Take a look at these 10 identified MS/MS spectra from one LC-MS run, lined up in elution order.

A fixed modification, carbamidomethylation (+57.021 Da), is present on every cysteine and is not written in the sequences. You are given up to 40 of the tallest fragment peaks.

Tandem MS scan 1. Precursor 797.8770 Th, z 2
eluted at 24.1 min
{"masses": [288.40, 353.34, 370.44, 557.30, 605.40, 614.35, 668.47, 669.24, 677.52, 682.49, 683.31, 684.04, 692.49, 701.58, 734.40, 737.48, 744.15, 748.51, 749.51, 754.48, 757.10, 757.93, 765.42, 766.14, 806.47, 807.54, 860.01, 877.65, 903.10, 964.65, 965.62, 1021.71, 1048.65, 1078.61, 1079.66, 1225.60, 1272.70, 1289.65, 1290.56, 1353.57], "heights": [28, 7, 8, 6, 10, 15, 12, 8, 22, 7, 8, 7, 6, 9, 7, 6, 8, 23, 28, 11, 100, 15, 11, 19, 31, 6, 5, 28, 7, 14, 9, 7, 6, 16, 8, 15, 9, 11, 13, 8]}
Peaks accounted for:
y2: 288.40
b3-NH3: 353.34
b3: 370.44
b5-NH3: 557.30
y5: 605.40
b6-NH3: 614.35
y14-H2O++: 668.47
y14++: 677.52
y6: 692.49
y7: 749.51
y8: 806.47
y8 isotope: 807.54
y9: 877.65
y10: 964.65
y10 isotope: 965.62
y11: 1021.71
y12: 1078.61
y12 isotope: 1079.66
y13: 1225.60
b14-H2O: 1289.65
b14-NH3: 1290.56
y14: 1353.57
Putative peptide: QLQM(+15.99)GGSAGGSTTDIR
Reliability: 99%
Close rivals: none in contention
Precursor mass error: -1.4 ppm
Bonds covered: 11 of 15
Residues the ladder does not order: Q1-L2, T12-D14, I15-R16

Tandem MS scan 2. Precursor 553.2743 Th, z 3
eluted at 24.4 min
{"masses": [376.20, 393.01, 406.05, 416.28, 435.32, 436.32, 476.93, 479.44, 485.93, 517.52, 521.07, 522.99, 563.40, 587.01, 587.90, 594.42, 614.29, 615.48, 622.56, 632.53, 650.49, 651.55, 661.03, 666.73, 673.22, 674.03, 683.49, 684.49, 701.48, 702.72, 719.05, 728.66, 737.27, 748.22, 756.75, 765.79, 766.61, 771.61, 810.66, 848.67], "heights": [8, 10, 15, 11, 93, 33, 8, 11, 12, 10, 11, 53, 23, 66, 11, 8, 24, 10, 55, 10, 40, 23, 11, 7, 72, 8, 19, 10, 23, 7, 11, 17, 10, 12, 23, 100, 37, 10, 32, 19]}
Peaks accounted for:
y6++: 406.05
y3: 435.32
y3 isotope: 436.32
y7++: 479.44
y8++: 522.99
y4: 563.40
y10++: 587.01
b7: 614.29
b7 isotope: 615.48
y11++: 622.56
y5-H2O: 632.53
y5: 650.49
b13++: 661.03
y12++: 673.22
b8: 701.48
y13++: 737.27
y14++: 765.79
y6: 810.66
b9: 848.67
Putative peptide: KGQTAGASFCSKPYR
Reliability: 99%
Close rivals: none in contention
Precursor mass error: -1.9 ppm
Bonds covered: 12 of 14
Residues the ladder does not order: G6-A7, Y14-R15

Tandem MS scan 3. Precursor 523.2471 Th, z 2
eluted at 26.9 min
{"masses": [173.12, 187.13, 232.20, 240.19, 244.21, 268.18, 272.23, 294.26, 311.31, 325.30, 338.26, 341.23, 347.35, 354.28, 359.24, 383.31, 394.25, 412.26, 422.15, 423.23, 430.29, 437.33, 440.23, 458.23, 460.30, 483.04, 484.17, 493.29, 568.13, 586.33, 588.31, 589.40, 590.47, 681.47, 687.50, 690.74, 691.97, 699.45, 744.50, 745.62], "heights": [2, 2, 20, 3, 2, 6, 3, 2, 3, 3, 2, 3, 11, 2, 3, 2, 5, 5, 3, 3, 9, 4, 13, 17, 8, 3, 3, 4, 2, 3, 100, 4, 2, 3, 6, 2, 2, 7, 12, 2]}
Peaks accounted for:
b2: 173.12
y2: 232.20
b4-H2O: 341.23
y3: 347.35
b4: 359.24
a5: 430.29
y9++: 437.33
b5-H2O: 440.23
b5: 458.23
y4: 460.30
b7: 586.33
y6: 588.31
y6 isotope: 589.40
b8-H2O: 681.47
y7: 687.50
b8: 699.45
y8: 744.50
y8 isotope: 745.62
Putative peptide: GDEGVAGLDGR
Reliability: 99%
Close rivals: none in contention
Precursor mass error: -3.8 ppm
Bonds covered: 7 of 10
Residues the ladder does not order: G1-D2, A6-G7, G10-R11

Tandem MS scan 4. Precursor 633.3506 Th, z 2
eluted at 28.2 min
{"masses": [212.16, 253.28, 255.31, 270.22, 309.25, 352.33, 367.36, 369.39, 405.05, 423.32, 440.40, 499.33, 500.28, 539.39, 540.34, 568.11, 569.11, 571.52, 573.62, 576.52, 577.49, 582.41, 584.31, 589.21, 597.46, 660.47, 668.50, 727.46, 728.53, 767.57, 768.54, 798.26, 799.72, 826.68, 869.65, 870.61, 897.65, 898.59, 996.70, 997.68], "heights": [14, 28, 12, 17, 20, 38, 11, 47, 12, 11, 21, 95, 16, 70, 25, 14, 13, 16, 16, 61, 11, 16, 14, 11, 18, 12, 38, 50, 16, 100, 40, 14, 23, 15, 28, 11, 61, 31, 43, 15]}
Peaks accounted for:
b2-NH3: 253.28
y2-NH3: 255.31
b2: 270.22
b3-NH3: 367.36
y3: 369.39
y4-NH3: 423.32
y4: 440.40
b4: 499.33
b4 isotope: 500.28
y5: 539.39
y5 isotope: 540.34
y6: 668.50
b6: 727.46
b6 isotope: 728.53
y7: 767.57
y7 isotope: 768.54
b7: 826.68
a8: 869.65
b8: 897.65
b8 isotope: 898.59
y9: 996.70
y9 isotope: 997.68
Putative peptide: LRNDVEVAPPR
Reliability: 99%
Close rivals: none in contention
Precursor mass error: -1.7 ppm
Bonds covered: 6 of 10
Residues the ladder does not order: L1-R2, N3-D4, P9-R11

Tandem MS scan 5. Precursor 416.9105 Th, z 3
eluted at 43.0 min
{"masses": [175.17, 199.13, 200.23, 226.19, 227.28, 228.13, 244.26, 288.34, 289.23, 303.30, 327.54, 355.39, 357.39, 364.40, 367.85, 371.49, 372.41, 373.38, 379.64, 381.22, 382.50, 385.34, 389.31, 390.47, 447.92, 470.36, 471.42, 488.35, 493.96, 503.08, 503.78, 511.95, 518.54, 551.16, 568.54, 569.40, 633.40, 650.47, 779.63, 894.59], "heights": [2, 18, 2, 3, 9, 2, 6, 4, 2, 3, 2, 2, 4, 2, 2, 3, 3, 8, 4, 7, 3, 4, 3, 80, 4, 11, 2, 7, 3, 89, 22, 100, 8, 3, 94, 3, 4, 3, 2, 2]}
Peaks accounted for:
a2: 199.13
b2: 227.28
y3: 373.38
y6++: 390.47
y7++: 447.92
b4: 470.36
y4: 488.35
y8-H2O++: 503.08
y8++: 511.95
y9++: 568.54
b5: 633.40
y6: 779.63
y7: 894.59
Putative peptide: IIQDYKDILK
Reliability: 99%
Close rivals: none in contention
Precursor mass error: -2.3 ppm
Bonds covered: 7 of 9
Residues the ladder does not order: I8-K10

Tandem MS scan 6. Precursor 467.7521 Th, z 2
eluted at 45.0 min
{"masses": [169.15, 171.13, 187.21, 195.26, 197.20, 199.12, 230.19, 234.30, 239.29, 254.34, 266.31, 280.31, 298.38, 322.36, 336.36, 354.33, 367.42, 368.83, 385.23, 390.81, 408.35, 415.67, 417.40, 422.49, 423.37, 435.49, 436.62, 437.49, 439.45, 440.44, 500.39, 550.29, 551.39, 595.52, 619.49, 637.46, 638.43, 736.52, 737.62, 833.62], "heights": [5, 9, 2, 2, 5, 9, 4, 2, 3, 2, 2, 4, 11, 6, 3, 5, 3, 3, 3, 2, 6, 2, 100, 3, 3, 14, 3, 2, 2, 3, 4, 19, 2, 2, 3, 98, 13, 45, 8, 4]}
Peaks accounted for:
a2: 171.13
b2: 199.12
b3-H2O: 280.31
b3: 298.38
y2: 322.36
b4-H2O: 367.42
y6++: 368.83
b4: 385.23
y3-H2O or y7++: 417.40
y3: 435.49
y3 isotope: 436.62
b5: 500.39
y4: 550.29
y4 isotope: 551.39
b6-H2O: 595.52
y5-H2O: 619.49
y5: 637.46
y5 isotope: 638.43
y6: 736.52
y6 isotope: 737.62
y7: 833.62
Putative peptide: TPVSDIFR
Reliability: 99%
Close rivals: none in contention
Precursor mass error: -2.5 ppm
Bonds covered: 6 of 7
Residues the ladder does not order: F7-R8

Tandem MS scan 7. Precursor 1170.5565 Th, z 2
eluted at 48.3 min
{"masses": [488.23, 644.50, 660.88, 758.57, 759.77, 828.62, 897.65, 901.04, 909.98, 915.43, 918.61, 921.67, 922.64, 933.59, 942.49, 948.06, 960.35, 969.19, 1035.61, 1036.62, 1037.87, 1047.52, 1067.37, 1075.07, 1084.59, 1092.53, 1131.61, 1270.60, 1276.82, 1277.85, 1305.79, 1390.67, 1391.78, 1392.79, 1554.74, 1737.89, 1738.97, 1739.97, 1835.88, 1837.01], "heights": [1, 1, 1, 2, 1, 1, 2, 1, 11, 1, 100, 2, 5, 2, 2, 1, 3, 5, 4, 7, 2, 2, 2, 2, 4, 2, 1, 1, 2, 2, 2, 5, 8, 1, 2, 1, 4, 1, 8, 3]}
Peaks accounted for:
y5: 644.50
y6: 758.57
y6 isotope: 759.77
a9: 922.64
b9-NH3: 933.59
y8: 1035.61
a10: 1036.62
b10-NH3: 1047.52
a13: 1391.78
a14: 1554.74
Putative peptide: SSTETPPSYNQLNYNENLLR
Reliability: 90%
Close rivals: none in contention
Precursor mass error: -1.9 ppm
Bonds covered: 3 of 19
Residues the ladder does not order: S1-L12, N13-Y14, E16-R20

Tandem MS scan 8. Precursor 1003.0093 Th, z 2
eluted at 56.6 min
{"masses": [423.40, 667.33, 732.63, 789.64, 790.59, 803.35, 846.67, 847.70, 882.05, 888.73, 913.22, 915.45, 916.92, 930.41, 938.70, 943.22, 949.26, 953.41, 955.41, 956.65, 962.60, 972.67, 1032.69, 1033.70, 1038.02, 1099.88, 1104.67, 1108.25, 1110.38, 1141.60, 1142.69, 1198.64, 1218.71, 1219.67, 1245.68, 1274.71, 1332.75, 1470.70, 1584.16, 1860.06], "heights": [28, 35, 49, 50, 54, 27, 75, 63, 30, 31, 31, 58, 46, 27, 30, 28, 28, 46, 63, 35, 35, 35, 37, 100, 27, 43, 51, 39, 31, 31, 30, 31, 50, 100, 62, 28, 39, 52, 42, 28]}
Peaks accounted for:
y3: 423.40
y6: 732.63
y7: 789.64
y8: 846.67
y10: 1032.69
y12: 1218.71
Putative peptide: SSEVVATLDAGEGGPVLFEK
Reliability: 90%
Close rivals: none in contention
Precursor mass error: -0.6 ppm
Bonds covered: 6 of 19
Residues the ladder does not order: S1-L8, D9-A10, G11-E12, P15-L17, F18-K20

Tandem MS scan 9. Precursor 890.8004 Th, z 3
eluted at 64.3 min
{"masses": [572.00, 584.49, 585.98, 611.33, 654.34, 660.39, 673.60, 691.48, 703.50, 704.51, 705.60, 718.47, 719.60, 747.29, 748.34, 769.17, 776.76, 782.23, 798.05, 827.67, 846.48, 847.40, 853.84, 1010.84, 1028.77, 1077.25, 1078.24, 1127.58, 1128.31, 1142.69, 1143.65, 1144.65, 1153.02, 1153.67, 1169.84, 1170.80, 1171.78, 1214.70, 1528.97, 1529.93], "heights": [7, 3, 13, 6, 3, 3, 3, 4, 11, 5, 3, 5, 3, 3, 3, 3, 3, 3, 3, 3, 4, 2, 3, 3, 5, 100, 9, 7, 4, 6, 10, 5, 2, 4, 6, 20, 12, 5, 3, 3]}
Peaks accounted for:
y6: 703.50
y6 isotope: 704.51
y11: 1142.69
b25++: 1169.84
y23++: 1170.80
b16: 1528.97
Putative peptide: GVSSSTPGGPLHPLQIPGIGDPSSVWK
Reliability: 90%
Close rivals: none in contention
Precursor mass error: -0.7 ppm
Bonds covered: 4 of 26
Residues the ladder does not order: G1-S4, S5-I16, P17-D21, P22-V25, W26-K27

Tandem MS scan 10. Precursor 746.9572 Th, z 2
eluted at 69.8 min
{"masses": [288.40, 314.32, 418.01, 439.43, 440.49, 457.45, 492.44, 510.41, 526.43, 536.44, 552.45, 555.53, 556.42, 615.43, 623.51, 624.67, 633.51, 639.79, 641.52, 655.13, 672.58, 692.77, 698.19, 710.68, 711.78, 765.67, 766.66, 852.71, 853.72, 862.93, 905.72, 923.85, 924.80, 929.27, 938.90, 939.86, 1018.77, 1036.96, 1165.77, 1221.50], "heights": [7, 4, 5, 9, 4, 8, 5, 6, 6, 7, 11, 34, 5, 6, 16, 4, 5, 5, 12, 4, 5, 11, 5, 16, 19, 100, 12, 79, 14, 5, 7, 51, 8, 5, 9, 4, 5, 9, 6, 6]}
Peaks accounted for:
y2: 288.40
y8-H2O++: 418.01
b4-H2O: 439.43
b4: 457.45
b5-H2O: 552.45
y5: 555.53
y5 isotope: 556.42
b6-H2O: 623.51
b6-H2O isotope: 624.67
b6: 641.52
b7-H2O: 710.68
y7: 765.67
y7 isotope: 766.66
y8: 852.71
y8 isotope: 853.72
y9-H2O: 905.72
y9: 923.85
y9 isotope: 924.80
b9: 938.90
b9 isotope: 939.86
y10: 1036.96
y11: 1165.77
Putative peptide: TILEIASPLPGILR
Reliability: 99%
Close rivals: none in contention
Precursor mass error: -1.8 ppm
Bonds covered: 7 of 13
Residues the ladder does not order: T1-L3, P8-L9, P10-I12, L13-R14

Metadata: In terms of species, the sample is from Drosophila melanogaster. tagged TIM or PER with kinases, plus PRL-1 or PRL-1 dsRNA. The enzyme used for digestion was trypsin. Tandem mass spectra were obtained on LTQ Orbitrap Elite by means of CID fragmentation. Fragment m/z values are accurate only to about 0.5.